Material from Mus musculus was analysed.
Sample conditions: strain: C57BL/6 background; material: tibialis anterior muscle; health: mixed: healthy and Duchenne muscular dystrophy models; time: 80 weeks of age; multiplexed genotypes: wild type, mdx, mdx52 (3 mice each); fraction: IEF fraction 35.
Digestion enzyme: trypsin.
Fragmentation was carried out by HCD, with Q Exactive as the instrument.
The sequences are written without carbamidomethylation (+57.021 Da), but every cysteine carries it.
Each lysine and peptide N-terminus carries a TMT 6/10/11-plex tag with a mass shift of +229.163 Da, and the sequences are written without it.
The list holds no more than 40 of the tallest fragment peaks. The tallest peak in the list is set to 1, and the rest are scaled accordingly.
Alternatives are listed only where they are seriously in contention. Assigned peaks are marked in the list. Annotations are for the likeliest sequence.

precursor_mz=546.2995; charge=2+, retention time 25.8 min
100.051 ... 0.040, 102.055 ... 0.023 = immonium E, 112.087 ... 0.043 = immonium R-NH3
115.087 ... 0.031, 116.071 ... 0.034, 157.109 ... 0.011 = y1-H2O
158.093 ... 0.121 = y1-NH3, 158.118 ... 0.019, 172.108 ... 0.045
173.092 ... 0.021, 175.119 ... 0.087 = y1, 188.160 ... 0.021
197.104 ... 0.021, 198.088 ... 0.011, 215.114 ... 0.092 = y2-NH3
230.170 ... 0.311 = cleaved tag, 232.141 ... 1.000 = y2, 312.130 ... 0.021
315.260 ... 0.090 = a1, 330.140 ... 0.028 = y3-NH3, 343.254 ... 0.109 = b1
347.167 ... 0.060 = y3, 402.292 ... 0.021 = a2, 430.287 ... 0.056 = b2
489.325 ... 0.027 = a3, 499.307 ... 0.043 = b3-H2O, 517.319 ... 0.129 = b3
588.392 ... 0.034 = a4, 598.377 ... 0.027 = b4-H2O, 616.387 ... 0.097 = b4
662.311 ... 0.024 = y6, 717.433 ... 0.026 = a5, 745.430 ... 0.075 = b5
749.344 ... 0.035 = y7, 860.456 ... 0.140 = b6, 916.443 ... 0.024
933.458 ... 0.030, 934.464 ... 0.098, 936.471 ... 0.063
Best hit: LSSVEDGR
Probability: 99%
Lower-ranked matches: n/a
Calculated mass: 1090.5821 Da | Share of listed intensity explained: 85% | Cleavages seen: 7 of 7 | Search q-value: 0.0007 | Residues whose order the peaks leave open: none